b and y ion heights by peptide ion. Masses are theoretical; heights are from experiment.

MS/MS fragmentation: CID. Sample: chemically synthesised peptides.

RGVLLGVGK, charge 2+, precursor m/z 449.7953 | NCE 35
147.11 14 y1
204.13 48 y2
214.13 2 b2
237.16 1 y5^2+
270.19 2 b5^2+
293.70 1 y6^2+
298.70 5 b6^2+
303.20 10 y3
313.20 4 b3
343.23 6 y7^2+
348.23 3 b7^2+
360.22 24 y4
376.74 4 b8^2+
426.28 12 b4
473.31 10 y5
539.37 30 b5
586.39 5 y6
596.39 45 b6
685.46 24 y7
695.46 100 b7
742.48 9 y8
752.48 52 b8

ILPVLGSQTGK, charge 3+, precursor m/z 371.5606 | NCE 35
147.11 1 y1
153.09 1 y3^2+
204.13 1 y2
217.12 1 y4^2+
227.18 100 b2
260.64 1 y5^2+
289.15 2 y6^2+
305.18 1 y3
324.23 1 b3
345.69 2 y7^2+
395.23 1 y8^2+
423.30 6 b4
433.24 1 y4
443.75 73 y9^2+
500.30 1 y10^2+
520.27 1 y5
536.38 3 b5
577.29 3 y6
593.40 1 b6
680.43 1 b7
690.38 1 y7
789.45 1 y8
808.49 1 b8

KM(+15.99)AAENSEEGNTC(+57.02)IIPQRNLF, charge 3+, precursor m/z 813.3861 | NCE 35
274.13 1 b5^2+
275.16 1 y4^2+
276.14 1 b2
279.17 1 y2
331.15 1 b6^2+
339.19 2 y5^2+
347.17 1 b3
387.72 21 y6^2+
393.21 3 y3
418.21 2 b4
439.19 1 b8^2+
444.26 5 y7^2+
503.71 2 b9^2+
532.22 2 b10^2+
547.25 5 b5
549.31 9 y4
589.24 4 b11^2+
631.34 9 y10^2+
639.77 5 b12^2+
661.30 3 b6
677.37 5 y5
716.87 11 y12^2+
748.33 3 b7
774.43 100 y6
776.32 35 b14^2+
781.39 18 y13^2+
832.87 63 b15^2+
877.37 5 b8
881.39 2 b16^2+
887.51 18 y7
889.43 5 y15^2+
945.42 7 b17^2+
946.45 6 y16^2+
1000.59 6 y8
1006.41 7 b9
1023.47 11 b18^2+
1046.49 3 y18^2+
1063.44 3 b10
1080.49 26 b19^2+
1082.01 10 y19^2+
1137.04 11 b20^2+
1155.53 11 y20^2+
1160.62 4 y9
1177.48 2 b11
1261.67 1 y10
1278.53 2 b12
1375.72 1 y11
1432.74 1 y12
1438.56 1 b13
1551.64 1 b14
1561.78 1 y13
1664.73 5 b15
1761.78 1 b16

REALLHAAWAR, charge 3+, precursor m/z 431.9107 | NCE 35
175.12 6 y1
179.10 1 b3^2+
216.62 1 y3^2+
235.64 1 b4^2+
246.16 3 y2
252.14 1 y4^2+
286.15 1 b2
287.66 1 y5^2+
292.18 1 b5^2+
356.19 33 y6^2+
357.19 12 b3
360.71 100 b6^2+
396.23 53 b7^2+
412.73 5 y7^2+
431.75 1 b8^2+
432.24 1 y3
469.27 1 y8^2+
470.27 13 b4
503.27 56 y4
524.79 3 b9^2+
560.31 7 b10^2+
569.31 3 y10^2+
574.31 92 y5
583.36 96 b5
711.37 7 y6
720.42 2 b6
791.45 1 b7
824.45 1 y7
862.49 1 b8
937.54 1 y8
1008.57 1 y9
1048.57 1 b9

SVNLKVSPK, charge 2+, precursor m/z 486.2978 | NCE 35
147.11 4 y1
187.11 17 b2
244.17 24 y2
301.15 21 b3
321.20 1 b6^2+
331.20 20 y3
336.23 2 y6^2+
364.72 1 b7^2+
393.25 100 y7^2+
413.25 2 b8^2+
414.23 12 b4
430.27 19 y4
442.78 10 y8^2+
542.33 8 b5
558.36 29 y5
641.40 18 b6
671.45 24 y6
728.43 28 b7
785.49 67 y7
825.48 6 b8
884.56 1 y8

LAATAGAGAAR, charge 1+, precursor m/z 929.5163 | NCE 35
317.19 5 y3
357.21 16 b4
374.21 20 y4
428.25 25 b5
445.25 20 y5
485.27 100 b6
502.27 45 y6
556.31 61 b7
573.31 67 y7
613.33 29 b8
674.36 40 y8
684.37 49 b9
745.40 46 y9
755.40 32 b10
816.43 28 y10

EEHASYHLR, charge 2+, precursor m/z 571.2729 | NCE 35
175.12 5 y1
234.10 1 b4^2+
259.09 1 b2
288.20 5 y2
338.18 1 y5^2+
359.15 1 b6^2+
396.15 13 b3
425.26 15 y3
442.23 100 y7^2+
467.19 9 b4
484.22 2 b8^2+
506.75 20 y8^2+
554.22 25 b5
588.33 12 y4
675.36 37 y5
717.28 2 b6
746.39 30 y6
854.34 2 b7
883.45 7 y7
967.43 6 b8
1012.50 2 y8

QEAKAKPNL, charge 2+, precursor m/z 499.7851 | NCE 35
229.12 1 b4^2+
246.14 2 y2
258.11 23 b2
328.69 2 b6^2+
329.15 11 b3
335.72 7 y6^2+
343.20 60 y3
371.23 66 y7^2+
377.22 1 b7^2+
434.24 100 b8^2+
435.76 35 y8^2+
457.24 7 b4
471.29 22 y4
528.28 3 b5
542.33 52 y5
656.37 14 b6
670.42 17 y6
741.46 81 y7
753.43 2 b7
870.50 1 y8

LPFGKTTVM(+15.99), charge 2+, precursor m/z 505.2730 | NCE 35
166.05 5 y1
211.14 5 b2
265.12 1 y2
298.16 1 y5^2+
322.69 1 b6^2+
326.67 1 y6^2+
358.21 3 b3
366.17 1 y3
373.22 1 b7^2+
400.20 12 y7^2+
415.23 1 b4
422.75 1 b8^2+
448.73 100 y8^2+
467.22 1 y4
543.33 1 b5
595.31 1 y5
644.38 1 b6
652.33 13 y6
745.42 1 b7
799.40 25 y7
844.49 11 b8
896.45 2 y8

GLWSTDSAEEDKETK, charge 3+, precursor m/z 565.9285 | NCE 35
171.11 2 b2
248.16 1 y2
253.15 1 y4^2+
310.67 1 y5^2+
357.19 3 b3
375.19 1 y6^2+
377.20 1 y3
439.71 1 y7^2+
444.22 2 b4
475.23 1 y8^2+
505.30 1 y4
518.74 1 y9^2+
545.27 1 b5
576.26 3 y10^2+
620.33 1 y5
626.78 6 y11^2+
660.29 1 b12^2+
660.30 1 b6
670.30 22 y12^2+
747.33 1 b7
749.37 1 y6
763.34 100 y13^2+
775.34 2 b14^2+
818.37 1 b8
819.88 1 y14^2+
878.41 1 y7
947.41 1 b9
949.45 1 y8
1036.48 1 y9
1151.51 1 y10
1191.48 1 b11
1252.55 1 y11
1319.57 1 b12

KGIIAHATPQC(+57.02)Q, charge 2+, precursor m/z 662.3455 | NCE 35
186.12 1 b2
299.21 2 b3
307.11 16 y2
310.70 1 b6^2+
346.22 1 b7^2+
396.74 1 b8^2+
412.29 7 b4
435.17 2 y3
445.27 1 b9^2+
483.33 11 b5
509.30 3 b10^2+
513.25 1 y9^2+
532.22 94 y4
589.31 55 b11^2+
598.30 7 y11^2+
620.39 19 b6
633.27 20 y5
691.42 25 b7
704.30 5 y6
792.47 100 b8
841.36 14 y7
889.53 2 b9
912.40 12 y8
1017.58 25 b10
1025.48 4 y9
1138.57 1 y10
1177.61 6 b11
1195.59 5 y11

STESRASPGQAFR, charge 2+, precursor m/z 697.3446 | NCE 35
316.65 1 b6^2+
318.13 1 b3
322.19 2 y2
338.18 2 y6^2+
360.17 1 b7^2+
393.22 3 y3
405.16 1 b4
408.70 1 b8^2+
417.22 1 y8^2+
437.21 1 b9^2+
495.27 2 y9^2+
501.24 3 b10^2+
521.28 3 y4
536.75 2 b11^2+
538.78 100 y10^2+
561.26 10 b5
578.30 3 y5
603.30 2 y11^2+
610.29 1 b12^2+
632.30 4 b6
653.83 2 y12^2+
675.36 42 y6
719.33 11 b7
762.39 18 y7
816.38 2 b8
833.43 27 y8
873.41 3 b9
989.53 1 y9
1001.46 6 b10
1072.50 8 b11
1076.56 1 y10
1219.57 9 b12

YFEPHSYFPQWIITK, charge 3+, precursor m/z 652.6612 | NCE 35
237.67 1 y4^2+
248.16 3 y2
311.14 22 b2
361.24 6 y3
381.17 1 b6^2+
394.74 1 y6^2+
440.18 11 b3
443.26 100 y7^2+
462.70 7 b7^2+
474.33 8 y4
516.80 17 y8^2+
536.23 22 b8^2+
537.23 4 b4
584.76 10 b9^2+
598.33 1 y9^2+
641.85 3 y10^2+
660.41 20 y5
674.29 4 b5
710.37 28 y11^2+
758.90 71 y12^2+
761.33 5 b6
788.47 10 y6
798.37 6 b12^2+
823.42 91 y13^2+
854.91 5 b13^2+
885.52 63 y7
896.96 44 y14^2+
905.44 4 b14^2+
924.39 15 b7
1032.59 13 y8
1071.46 37 b8
1168.51 1 b9
1195.65 3 y9
1282.68 2 y10
1296.57 1 b10
1419.74 1 y11
1482.65 1 b11
1595.73 1 b12

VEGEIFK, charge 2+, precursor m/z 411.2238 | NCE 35
147.11 2 y1
229.12 36 b2
286.14 1 b3
294.18 2 y2
297.17 1 y5^2+
361.69 1 y6^2+
407.27 1 y3
528.27 1 b5
536.31 1 y4
593.33 100 y5
675.33 1 b6
722.37 19 y6